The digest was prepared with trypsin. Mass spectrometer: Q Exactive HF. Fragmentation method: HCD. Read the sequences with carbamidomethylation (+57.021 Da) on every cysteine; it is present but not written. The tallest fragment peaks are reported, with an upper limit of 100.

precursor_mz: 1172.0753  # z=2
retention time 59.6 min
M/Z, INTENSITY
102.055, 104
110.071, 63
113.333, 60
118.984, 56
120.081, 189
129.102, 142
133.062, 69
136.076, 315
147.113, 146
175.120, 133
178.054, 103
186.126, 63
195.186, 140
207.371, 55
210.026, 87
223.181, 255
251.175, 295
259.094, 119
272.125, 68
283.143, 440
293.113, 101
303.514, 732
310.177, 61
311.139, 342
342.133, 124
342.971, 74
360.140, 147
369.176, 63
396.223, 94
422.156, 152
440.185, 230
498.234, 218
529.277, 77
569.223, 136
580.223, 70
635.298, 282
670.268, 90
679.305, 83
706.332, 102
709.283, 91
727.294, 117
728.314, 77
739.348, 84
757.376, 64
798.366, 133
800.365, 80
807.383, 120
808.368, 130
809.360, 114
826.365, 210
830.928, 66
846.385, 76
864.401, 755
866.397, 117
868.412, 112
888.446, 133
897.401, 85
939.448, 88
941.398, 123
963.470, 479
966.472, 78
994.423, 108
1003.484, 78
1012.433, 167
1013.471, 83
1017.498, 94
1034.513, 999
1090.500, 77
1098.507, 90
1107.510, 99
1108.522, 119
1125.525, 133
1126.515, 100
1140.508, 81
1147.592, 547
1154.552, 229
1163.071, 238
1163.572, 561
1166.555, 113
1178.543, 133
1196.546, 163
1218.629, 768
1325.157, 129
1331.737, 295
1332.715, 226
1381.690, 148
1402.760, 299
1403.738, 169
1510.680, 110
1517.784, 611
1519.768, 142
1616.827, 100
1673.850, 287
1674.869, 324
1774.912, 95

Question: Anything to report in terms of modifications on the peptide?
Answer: The answer is no.

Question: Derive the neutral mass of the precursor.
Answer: Multiplying (m/z − 1.00728) by 2 gives a neutral mass of 2342.136 Da.

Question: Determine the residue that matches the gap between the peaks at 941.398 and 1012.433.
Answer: The residue matching the gap of 71.035 is alanine (A), residue mass 71.037.

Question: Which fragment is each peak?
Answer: {"y1 +K": 147.113, "y2 +Y": 310.177, "y4 +GM": 498.234, "y5 +H": 635.298, "y6 +A": 706.332, "y7 +T": 807.383, "y8 +G": 864.401, "y9 +V": 963.470, "y10 +A": 1034.513, "y11 +I": 1147.592, "y12 +A": 1218.629, "y13 +L": 1331.737, "y14 +A": 1402.760, "y15 +D": 1517.784, "y16 +V": 1616.827, "y17 +G": 1673.850, "y18 +T": 1774.912, "b2 +FY": 311.139, "b3 +E": 440.185, "b4 +E": 569.223, "b5 +T": 670.268, "b6 +G": 727.294, "b7 +V": 826.365, "b8 +D": 941.398, "b9 +A": 1012.433, "b10 +L": 1125.525, "b11 +A": 1196.546, "b20²⁺": 1017.498, "y1-H2O": 129.102, "y8-H2O": 846.385, "b6-H2O": 709.283, "b9-H2O": 994.423, "b10-H2O": 1107.510, "b11-H2O": 1178.543, "a2": 283.143, "a7": 798.366, "precursor-H2O²⁺": 1163.071, "precursor-NH3²⁺": 1163.572, "int. EE": 259.094, "int. GVD": 272.125, "int. YE": 293.113, "int. EET": 360.140, "int. YEE": 422.156, "imm(E)": 102.055, "imm(H)": 110.071, "imm(F)": 120.081, "imm(Y)": 136.076, "b10-H2O isotope": 1108.522}

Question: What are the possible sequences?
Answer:
#1 FYEETGVDALAIAVGTAHGMYK - 0.99

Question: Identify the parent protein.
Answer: Class II fructose-1,6-bisphosphate aldolase (fba, A0ABT6TRJ3, Cohnella hashimotonis), residues 163 to 184.

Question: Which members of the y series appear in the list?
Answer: y1, y2, y4, y5, y6, y7, y8, y9, y10, y11, y12, y13, y14, y15, y16, y17 and y18.

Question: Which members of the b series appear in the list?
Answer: b2, b3, b4, b5, b6, b7, b8, b9, b10, b11 and b20.

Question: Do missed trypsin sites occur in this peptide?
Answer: Zero missed sites.